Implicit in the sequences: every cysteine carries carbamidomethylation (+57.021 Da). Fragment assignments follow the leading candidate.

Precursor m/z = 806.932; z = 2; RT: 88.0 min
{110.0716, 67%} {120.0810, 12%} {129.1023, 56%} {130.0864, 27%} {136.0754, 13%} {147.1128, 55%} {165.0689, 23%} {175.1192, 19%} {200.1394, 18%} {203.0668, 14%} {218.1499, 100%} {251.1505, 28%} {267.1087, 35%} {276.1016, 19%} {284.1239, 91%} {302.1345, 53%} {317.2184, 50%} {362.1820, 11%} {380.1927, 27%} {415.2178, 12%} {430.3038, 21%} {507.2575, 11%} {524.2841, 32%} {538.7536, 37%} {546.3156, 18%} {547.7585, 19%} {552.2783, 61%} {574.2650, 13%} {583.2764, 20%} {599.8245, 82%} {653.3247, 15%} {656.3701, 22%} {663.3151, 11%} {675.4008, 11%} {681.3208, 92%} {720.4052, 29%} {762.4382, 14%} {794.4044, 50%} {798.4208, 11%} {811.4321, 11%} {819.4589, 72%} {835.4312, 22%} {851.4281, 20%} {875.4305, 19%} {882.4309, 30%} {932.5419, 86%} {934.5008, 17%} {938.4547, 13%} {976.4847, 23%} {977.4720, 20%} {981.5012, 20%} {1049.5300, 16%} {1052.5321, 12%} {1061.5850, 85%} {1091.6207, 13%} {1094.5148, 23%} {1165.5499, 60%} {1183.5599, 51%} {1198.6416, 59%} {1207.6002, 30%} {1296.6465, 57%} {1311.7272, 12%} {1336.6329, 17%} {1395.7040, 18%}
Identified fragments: 147.1128 = y1 +K; 218.1499 = y2 +A; 317.2184 = y3 +V; 430.3038 = y4 +L; 675.4008 = y7 +SSA; 762.4382 = y8 +S; 819.4589 = y9 +G; 932.5419 = y10 +L; 1061.5850 = y11 +E; 1198.6416 = y12 +H; 599.8245 = y12^2+; 1311.7272 = y13 +L; 656.3701 = y13^2+; 203.0668 = b2 +DS; 302.1345 = b3 +V; 415.2178 = b4 +L; 552.2783 = b5 +H; 681.3208 = b6 +E; 794.4044 = b7 +L; 851.4281 = b8 +G; 938.4547 = b9 +S; 1183.5599 = b12 +SSA; 1296.6465 = b13 +L; 1395.7040 = b14 +V; 129.1023 = y1-H2O; 130.0864 = y1-NH3; 200.1394 = y2-H2O; 284.1239 = b3-H2O; 663.3151 = b6-H2O; 1094.5148 = b11-H2O; 547.7585 = b11-H2O^2+; 1165.5499 = b12-H2O; 583.2764 = b12-H2O^2+; 524.2841 = a5; 653.3247 = a6; 798.4208 = prec-NH3^2+; 251.1505 = int. LH; 267.1087 = int. HE; 362.1820 = int. LHE-H2O; 380.1927 = int. LHE; 110.0716 = imm H
Candidate peptides: {"DSVLHELGSSSALVAK": "99%"}
Modifications: none
Intensity explained: 79%
Measured neutral mass: 1611.849 Da
Stretches of unproven order: D1-S2, S10-A12

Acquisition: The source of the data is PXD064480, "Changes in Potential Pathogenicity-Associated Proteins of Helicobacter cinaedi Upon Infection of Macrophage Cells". Taxon: Helicobacter cinaedi CCUG 18818 = ATCC BAA-847. Experimental condition: strain: ATCC BAA-847. Proteolysis: trypsin. Mass spectrometer: Q Exactive HF.